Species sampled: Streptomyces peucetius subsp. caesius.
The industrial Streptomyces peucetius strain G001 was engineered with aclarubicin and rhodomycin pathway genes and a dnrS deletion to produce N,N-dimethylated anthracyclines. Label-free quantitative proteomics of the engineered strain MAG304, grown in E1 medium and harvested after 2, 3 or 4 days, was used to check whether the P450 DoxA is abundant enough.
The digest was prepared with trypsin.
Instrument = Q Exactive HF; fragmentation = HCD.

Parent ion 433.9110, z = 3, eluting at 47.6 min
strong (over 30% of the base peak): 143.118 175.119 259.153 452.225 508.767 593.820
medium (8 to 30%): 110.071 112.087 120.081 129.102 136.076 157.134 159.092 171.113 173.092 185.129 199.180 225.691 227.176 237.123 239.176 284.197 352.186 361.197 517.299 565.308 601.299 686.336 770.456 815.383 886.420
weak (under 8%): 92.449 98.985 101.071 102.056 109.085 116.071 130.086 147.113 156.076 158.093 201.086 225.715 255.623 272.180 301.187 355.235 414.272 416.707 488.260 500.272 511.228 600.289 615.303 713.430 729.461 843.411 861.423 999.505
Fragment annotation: 102.056 immonium E, 112.087 immonium R-NH3, 143.118 a2, 157.134 internal LA-CO, 158.093 y1-NH3, 159.092 immonium W, 171.113 b2, 173.092 internal AE-CO, 175.119 y1, 185.129 internal LA, 199.180 internal LL-CO, 201.086 internal AE, 227.176 internal LL, 259.153 y3++, 284.197 b3, 352.186 y5++, 355.235 internal GLLA, 361.197 y2, 416.707 y6++, 452.225 y7++, 500.272 y3-NH3, 508.767 y8++, 517.299 y3, 565.308 y9++, 593.820 y10++, 615.303 y4-NH3, 686.336 y5-NH3, 815.383 y6-NH3, 886.420 y7-NH3, 999.505 y8-NH3
Shortlist:
* LGLLAEADRWR | 0.99
Mass error: +1.3 ppm
Intensity explained: 74%
Cleavages seen: 9 of 10
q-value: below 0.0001
Measured neutral mass: 1298.711 Da
Order taken from the database: A7-D8